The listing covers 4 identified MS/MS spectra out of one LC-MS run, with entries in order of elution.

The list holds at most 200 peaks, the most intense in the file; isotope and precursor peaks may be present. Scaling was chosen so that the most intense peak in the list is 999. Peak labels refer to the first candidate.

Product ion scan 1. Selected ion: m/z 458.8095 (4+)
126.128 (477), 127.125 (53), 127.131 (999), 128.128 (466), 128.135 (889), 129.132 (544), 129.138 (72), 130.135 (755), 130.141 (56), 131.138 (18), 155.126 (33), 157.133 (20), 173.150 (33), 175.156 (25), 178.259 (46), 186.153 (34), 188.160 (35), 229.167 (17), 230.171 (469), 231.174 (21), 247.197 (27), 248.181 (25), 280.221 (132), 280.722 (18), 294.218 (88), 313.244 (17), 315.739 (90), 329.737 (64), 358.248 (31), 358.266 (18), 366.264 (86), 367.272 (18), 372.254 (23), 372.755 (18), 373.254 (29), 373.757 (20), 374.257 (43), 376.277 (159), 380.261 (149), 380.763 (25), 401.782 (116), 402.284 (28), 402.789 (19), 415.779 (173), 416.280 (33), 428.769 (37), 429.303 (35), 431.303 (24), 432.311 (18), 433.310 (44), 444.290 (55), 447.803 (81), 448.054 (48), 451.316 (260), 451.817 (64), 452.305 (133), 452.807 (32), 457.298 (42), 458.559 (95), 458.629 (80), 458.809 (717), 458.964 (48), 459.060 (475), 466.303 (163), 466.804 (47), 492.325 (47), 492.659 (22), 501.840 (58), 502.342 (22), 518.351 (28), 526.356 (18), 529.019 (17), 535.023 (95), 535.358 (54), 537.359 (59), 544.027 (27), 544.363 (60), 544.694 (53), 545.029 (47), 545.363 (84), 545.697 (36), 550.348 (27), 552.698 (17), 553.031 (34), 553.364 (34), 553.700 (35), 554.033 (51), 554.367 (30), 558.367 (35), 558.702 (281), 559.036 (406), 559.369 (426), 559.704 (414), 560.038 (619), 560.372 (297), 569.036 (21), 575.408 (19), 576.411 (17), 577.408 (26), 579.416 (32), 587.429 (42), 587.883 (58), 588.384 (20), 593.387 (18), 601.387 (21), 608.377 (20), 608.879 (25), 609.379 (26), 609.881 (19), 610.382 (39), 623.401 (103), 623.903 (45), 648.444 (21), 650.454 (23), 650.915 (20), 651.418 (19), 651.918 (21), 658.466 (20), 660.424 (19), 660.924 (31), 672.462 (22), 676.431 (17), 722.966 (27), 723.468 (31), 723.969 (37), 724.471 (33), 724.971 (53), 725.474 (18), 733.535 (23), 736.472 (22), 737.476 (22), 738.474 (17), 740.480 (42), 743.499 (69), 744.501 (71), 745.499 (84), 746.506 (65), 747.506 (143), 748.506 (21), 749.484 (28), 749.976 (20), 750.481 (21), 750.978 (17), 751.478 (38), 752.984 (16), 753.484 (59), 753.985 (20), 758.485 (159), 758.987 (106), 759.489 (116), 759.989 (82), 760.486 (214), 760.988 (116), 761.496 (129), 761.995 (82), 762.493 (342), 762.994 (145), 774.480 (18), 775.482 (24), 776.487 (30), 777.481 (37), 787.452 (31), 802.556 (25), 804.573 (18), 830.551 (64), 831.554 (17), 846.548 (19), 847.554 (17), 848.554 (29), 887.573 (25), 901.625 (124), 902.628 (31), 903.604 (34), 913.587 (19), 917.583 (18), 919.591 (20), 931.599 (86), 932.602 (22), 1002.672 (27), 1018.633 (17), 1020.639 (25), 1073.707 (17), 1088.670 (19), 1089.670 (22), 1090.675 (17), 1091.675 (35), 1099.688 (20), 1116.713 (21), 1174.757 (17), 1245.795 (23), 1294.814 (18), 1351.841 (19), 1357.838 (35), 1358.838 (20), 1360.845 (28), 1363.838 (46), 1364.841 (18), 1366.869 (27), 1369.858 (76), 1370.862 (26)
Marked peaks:
reporter ion 127.131
reporter ion 128.135
reporter ion 130.135
precursor++++ 458.809
reporter ion 129.132
reporter ion 126.128
precursor++++ 13C 459.060
whole tag 230.171
reporter ion 128.128
y(4)++ 451.316
b(4)++ 415.779
b(5)++ 466.303
y(1) 376.277
b(3)++ 380.261
y(4) 901.625
y(8)++ 623.401
b(1)++ 294.218
b(5) 931.599
reporter ion 129.138
y(4)++ 13C 451.817
b(4) 830.551
b(2)++ 329.737
y(6)++ 537.359
y(5)++ 501.840
y(7)++ 587.883
reporter ion 130.141
reporter ion 127.125
b(5)++ 13C 466.804
y(8)++ 13C 623.903
b(1) 587.429
a(5) 903.604
b(4)++ 13C 416.280
y(4) 13C 902.628
b(7)++ 550.348
y(5) 1002.672
b(3)++ 13C 380.763
a(4) 802.556
y(2) 733.535
y(8) 1245.795
b(5) 13C 932.602
y(5)++ 13C 502.342
whole tag 13C 231.174
b(7) 1099.688
b(2) 658.466
y(7)++ 13C 588.384
b(5)-H2O 913.587
y(1)-H2O 358.266
int PAK[TMT6plex] 526.356
reporter ion 131.138
y(3) 804.573
y(2)++ 367.272
b(4) 13C 831.554
y(6) 1073.707
y(7) 1174.757
ID: [TMT6plex]-K[TMT6plex]ATATPAK[TMT6plex]K[TMT6plex]
Estimated probability: 0.99
Could also be: none in contention
Modified residues: a TMT 6/10/11-plex tag on the N-terminus, a TMT 6/10/11-plex tag on K1, a TMT 6/10/11-plex tag on K8 and a TMT 6/10/11-plex tag on K9

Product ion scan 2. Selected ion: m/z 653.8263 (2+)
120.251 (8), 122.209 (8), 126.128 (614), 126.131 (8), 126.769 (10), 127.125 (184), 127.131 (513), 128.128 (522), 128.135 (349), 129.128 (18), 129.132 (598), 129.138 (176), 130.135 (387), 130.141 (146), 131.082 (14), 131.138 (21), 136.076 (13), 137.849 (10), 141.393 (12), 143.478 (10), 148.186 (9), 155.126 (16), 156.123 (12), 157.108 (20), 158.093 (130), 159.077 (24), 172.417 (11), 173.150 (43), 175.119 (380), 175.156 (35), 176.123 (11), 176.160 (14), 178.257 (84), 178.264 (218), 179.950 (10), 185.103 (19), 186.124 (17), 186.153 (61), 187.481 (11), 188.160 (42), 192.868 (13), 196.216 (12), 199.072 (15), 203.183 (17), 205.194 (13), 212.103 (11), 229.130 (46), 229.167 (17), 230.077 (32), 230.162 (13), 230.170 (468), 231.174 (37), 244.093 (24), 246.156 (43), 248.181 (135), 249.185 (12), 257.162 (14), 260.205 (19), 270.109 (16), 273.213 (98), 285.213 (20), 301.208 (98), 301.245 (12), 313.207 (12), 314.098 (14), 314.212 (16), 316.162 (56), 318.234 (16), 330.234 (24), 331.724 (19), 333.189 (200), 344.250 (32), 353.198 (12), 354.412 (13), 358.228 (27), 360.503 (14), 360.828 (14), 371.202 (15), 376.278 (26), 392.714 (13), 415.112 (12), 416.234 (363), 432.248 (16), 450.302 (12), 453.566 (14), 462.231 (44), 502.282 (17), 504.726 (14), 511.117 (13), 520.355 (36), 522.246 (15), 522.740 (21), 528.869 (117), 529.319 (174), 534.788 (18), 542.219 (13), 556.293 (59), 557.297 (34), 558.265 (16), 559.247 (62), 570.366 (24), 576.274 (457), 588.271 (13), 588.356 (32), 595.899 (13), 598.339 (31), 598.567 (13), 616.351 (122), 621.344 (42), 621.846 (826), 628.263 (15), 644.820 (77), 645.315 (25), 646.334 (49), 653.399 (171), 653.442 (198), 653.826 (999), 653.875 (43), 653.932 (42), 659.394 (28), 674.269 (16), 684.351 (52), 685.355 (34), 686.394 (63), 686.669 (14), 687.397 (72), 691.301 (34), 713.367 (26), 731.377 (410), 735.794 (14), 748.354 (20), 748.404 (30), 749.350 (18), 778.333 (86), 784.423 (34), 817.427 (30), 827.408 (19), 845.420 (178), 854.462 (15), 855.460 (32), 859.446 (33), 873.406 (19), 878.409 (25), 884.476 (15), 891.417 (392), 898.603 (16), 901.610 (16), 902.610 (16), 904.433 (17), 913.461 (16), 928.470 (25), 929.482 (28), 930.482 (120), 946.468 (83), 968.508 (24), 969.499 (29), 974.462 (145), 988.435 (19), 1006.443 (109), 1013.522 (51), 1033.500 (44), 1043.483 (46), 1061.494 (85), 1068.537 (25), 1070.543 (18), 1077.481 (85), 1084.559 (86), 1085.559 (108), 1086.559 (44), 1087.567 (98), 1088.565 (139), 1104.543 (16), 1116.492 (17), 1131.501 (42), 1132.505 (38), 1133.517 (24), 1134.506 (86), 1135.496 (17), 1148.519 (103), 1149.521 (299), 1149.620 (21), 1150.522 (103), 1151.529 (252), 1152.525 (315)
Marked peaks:
precursor++ 653.826
reporter ion 126.128
reporter ion 129.132
reporter ion 128.128
reporter ion 127.131
whole tag 230.170
y(5) 576.274
b(5) 731.377
y(8) 891.417
reporter ion 130.135
y(1) 175.119
b(2) 416.234
reporter ion 128.135
y(3) 333.189
reporter ion 127.125
b(6) 845.420
reporter ion 129.138
b(3) 529.319
reporter ion 130.141
b(7) 974.462
y(1)-NH3 158.093
b(4) 616.351
y(9) 1006.443
a(1) 273.213
b(1) 301.208
y(7) 778.333
b(8) 1061.494
a(7) 946.468
precursor-H2O++ 644.820
y(5)-NH3 559.247
y(3)-NH3 316.162
b(8)-H2O 1043.483
y(2)-NH3 229.130
y(4) 462.231
a(8) 1033.500
y(2) 246.156
whole tag 13C 231.174
y(6) 691.301
a(4) 588.356
int DN 230.077
b(4)-H2O 598.339
a(6) 817.427
b(5)-H2O 713.367
int NE 244.093
int SA 159.077
reporter ion 131.138
y(1)-H2O 157.108
y(8)-H2O 873.406
y(9)-H2O 988.435
b(6)-H2O 827.408
reporter ion 129.128
y(5)-H2O 558.265
y(6)-NH3 674.269
int SA-CO 131.082
y(1) 13C 176.123
reporter ion 126.131
ID: [TMT6plex]-ADLSDNESAR
Estimated probability: 0.99
Could also be: none in contention
Modified residues: a TMT 6/10/11-plex tag on the N-terminus

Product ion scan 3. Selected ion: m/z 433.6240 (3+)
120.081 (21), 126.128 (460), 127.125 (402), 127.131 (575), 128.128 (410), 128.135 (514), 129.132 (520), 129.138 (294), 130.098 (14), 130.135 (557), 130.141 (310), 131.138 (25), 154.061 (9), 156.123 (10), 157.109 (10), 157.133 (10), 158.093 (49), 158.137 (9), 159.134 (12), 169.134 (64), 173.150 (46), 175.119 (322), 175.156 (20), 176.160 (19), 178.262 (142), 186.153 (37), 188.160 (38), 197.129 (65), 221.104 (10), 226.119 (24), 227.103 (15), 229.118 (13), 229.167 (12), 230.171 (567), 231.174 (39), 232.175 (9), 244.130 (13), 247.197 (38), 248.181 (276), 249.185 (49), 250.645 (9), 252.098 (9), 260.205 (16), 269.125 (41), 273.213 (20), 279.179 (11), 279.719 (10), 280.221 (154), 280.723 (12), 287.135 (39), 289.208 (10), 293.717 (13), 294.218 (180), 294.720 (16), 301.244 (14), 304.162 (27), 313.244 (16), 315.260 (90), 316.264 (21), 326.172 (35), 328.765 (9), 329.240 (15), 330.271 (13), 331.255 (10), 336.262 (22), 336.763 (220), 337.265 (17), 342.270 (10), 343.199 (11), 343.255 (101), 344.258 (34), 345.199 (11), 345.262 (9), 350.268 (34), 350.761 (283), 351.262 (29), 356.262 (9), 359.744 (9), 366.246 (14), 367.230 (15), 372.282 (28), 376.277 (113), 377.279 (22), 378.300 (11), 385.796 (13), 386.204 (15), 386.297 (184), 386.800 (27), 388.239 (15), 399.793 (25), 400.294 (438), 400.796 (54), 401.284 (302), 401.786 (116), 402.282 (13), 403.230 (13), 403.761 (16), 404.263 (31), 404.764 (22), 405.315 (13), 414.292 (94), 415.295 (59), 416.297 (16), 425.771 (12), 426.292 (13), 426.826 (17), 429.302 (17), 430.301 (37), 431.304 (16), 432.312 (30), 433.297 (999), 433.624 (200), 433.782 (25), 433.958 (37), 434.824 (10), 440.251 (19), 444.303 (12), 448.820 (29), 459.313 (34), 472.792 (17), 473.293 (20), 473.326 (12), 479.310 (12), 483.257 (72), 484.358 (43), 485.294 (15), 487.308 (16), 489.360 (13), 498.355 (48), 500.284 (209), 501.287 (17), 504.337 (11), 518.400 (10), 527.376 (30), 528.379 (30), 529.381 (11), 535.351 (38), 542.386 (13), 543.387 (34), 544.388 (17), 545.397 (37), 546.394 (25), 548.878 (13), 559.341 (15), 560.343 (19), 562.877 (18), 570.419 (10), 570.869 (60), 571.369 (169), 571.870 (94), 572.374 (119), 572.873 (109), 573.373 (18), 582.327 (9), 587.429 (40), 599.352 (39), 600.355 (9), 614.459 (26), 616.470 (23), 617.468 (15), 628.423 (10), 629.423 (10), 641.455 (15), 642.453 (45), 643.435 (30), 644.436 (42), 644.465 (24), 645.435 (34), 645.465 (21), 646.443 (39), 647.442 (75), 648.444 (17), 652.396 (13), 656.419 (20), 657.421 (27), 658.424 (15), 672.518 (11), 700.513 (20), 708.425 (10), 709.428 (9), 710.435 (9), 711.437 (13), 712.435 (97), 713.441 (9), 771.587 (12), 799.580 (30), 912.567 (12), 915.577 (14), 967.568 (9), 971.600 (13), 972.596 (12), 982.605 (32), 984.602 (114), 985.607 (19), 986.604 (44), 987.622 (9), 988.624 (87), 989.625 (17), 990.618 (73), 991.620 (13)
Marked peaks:
reporter ion 127.131
whole tag 230.171
reporter ion 130.135
reporter ion 129.132
reporter ion 128.135
reporter ion 126.128
b(3)++ 400.294
reporter ion 128.128
reporter ion 127.125
y(1) 175.119
reporter ion 130.141
reporter ion 129.138
b(2)++ 350.761
y(4) 500.284
precursor+++ 433.624
b(1)++ 294.218
y(6) 712.435
y(4)-NH3 483.257
b(3)++ 13C 400.796
y(1)-NH3 158.093
b(5)++ 498.355
b(1) 587.429
whole tag 13C 231.174
y(5) 599.352
y(2)-NH3 287.135
precursor+++ 13C 433.958
int PVE 326.172
b(3) 799.580
b(4)++ 448.820
b(2)++ 13C 351.262
y(2) 304.162
reporter ion 131.138
b(2) 700.513
b(6)++ 562.877
y(4) 13C 501.287
b(1)++ 13C 294.720
y(3)-NH3 386.204
y(3) 403.230
a(3) 771.587
a(2) 672.518
y(1)-H2O 157.109
y(5)-NH3 582.327
y(6) 13C 713.441
y(5) 13C 600.355
whole tag 13C2 232.175
y(4)++ 250.645
ID: [TMT6plex]-K[TMT6plex]LVPVER
Estimated probability: 0.99
Could also be: none in contention
Modified residues: a TMT 6/10/11-plex tag on the N-terminus and a TMT 6/10/11-plex tag on K1

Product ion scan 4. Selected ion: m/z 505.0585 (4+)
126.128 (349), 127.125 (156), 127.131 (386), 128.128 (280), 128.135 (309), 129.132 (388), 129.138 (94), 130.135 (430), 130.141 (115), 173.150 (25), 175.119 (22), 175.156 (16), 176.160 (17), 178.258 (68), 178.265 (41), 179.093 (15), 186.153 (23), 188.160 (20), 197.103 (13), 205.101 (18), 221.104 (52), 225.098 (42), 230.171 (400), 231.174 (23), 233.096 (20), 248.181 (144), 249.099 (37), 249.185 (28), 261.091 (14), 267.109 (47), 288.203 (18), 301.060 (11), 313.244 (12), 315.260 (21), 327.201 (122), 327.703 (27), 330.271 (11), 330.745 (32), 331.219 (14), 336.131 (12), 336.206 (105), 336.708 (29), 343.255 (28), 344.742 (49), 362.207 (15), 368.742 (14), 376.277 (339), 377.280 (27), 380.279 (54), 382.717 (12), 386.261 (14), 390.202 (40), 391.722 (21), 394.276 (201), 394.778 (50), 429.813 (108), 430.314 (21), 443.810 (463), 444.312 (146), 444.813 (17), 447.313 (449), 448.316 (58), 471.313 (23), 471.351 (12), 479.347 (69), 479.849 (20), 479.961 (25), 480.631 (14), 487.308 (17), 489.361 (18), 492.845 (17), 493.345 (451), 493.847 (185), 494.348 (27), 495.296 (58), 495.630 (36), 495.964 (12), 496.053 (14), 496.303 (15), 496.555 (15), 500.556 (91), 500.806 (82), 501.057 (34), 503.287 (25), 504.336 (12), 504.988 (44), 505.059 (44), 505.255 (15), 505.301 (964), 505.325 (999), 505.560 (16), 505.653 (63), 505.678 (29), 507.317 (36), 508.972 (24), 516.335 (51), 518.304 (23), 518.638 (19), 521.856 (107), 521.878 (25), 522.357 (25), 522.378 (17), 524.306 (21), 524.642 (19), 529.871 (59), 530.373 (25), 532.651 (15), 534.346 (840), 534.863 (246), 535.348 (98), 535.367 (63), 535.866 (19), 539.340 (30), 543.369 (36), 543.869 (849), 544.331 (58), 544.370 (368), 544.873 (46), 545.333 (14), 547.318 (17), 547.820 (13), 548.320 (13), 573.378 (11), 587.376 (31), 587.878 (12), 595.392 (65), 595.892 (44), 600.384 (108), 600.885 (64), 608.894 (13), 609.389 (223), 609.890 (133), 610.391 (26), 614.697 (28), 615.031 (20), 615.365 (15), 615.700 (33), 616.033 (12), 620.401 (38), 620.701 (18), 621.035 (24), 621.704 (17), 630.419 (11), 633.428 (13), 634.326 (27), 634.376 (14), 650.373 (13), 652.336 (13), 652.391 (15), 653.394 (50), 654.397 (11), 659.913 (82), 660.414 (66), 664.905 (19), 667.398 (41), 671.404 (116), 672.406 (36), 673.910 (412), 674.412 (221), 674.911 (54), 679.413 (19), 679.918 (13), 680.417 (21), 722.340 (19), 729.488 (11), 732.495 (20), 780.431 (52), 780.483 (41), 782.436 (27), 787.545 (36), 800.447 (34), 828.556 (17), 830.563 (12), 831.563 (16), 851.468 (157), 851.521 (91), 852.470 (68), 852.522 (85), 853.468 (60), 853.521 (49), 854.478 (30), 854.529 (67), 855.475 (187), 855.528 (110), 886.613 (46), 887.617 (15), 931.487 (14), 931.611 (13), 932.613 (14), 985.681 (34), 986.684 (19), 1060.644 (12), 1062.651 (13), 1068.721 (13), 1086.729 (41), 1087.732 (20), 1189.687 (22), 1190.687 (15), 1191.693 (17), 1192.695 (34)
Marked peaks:
b(6)++ 543.869
y(3) 534.346
b(4)++ 443.810
b(5)++ 493.345
y(2) 447.313
reporter ion 130.135
b(8)++ 673.910
whole tag 230.171
reporter ion 129.132
reporter ion 127.131
b(6)++ 13C 544.370
reporter ion 126.128
y(1) 376.277
reporter ion 128.135
reporter ion 128.128
b(6)-H2O++ 534.863
b(7)++ 609.389
b(8)++ 13C 674.412
b(3)++ 394.276
b(5)++ 13C 493.847
reporter ion 127.125
b(4)++ 13C 444.312
b(7)++ 13C 609.890
y(4)-H2O++ 327.201
y(4) 671.404
reporter ion 130.141
b(7)-H2O++ 600.384
y(4)++ 336.206
y(3) 13C 535.348
reporter ion 129.138
precursor-H2O++++ 500.556
precursor-NH3++++ 500.806
b(7)-H2O++ 13C 600.885
b(6)-H2O++ 13C 535.367
b(9)+++ 495.296
y(2) 13C 448.316
b(8)++ 13C2 674.911
y(3)-H2O 516.335
b(3)++ 13C 394.778
y(4)-H2O 653.394
b(2)++ 344.742
int EH 267.109
b(4) 886.613
b(6)++ 13C2 544.873
precursor++++ 505.059
int HS 225.098
b(6) 1086.729
int EH-H2O 249.099
b(9)+++ 13C 495.630
b(3) 787.545
y(4) 13C 672.406
precursor-NH3++++ 13C 501.057
b(5) 985.681
y(5) 800.447
y(4)++ 13C 336.708
b(5)++ 13C2 494.348
y(5)-H2O 782.436
y(1) 13C 377.280
y(4)-H2O++ 13C 327.703
b(7)++ 13C2 610.391
whole tag 13C 231.174
y(5)-H2O++ 391.722
b(10)+++ 524.306
b(6) 13C 1087.732
int TM 233.096
b(5) 13C 986.684
b(8)-H2O++ 664.905
b(6)-H2O++ 13C2 535.866
b(10)+++ 13C 524.642
int TM-CO 205.101
b(4)++ 13C2 444.813
b(4) 13C 887.617
b(1) 331.219
y(6) 931.487
int ME 261.091
int HS-CO 197.103
b(6)-H2O 1068.721
b(9)+++ 13C2 495.964
y(4)-H2O 13C 654.397
ID: [TMT6plex]-TK[TMT6plex]VVVTMEHSAK[TMT6plex]
Estimated probability: 0.99
Could also be: none in contention
Modified residues: a TMT 6/10/11-plex tag on the N-terminus, a TMT 6/10/11-plex tag on K2 and a TMT 6/10/11-plex tag on K12

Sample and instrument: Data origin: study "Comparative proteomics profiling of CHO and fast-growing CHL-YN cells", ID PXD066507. The sample was prepared from Cricetulus griseus. The study compares the proteomes of antibody-producing Chinese hamster lung (CHL-YN) cells, antibody-producing CHO-K1 cells and Chinese hamster lung tissue. The aim is to find which features of the fast-growing CHL-YN host come from the tissue and which are unique to the cell line. Biological triplicates of each group were TMT10plex-labelled, pooled and fractionated into 24 fractions, so each run holds all groups. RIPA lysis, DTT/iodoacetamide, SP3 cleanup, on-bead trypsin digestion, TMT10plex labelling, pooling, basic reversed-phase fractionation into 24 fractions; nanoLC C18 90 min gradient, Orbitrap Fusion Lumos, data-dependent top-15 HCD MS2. Experimental condition: tmt channels: CHO-K1-IgG cells, CHL-YN-IgG cells, lung tissue (triplicates); fraction: 24. Enzyme: trypsin. Spectra were acquired by HCD fragmentation; the instrument was Orbitrap Fusion Lumos.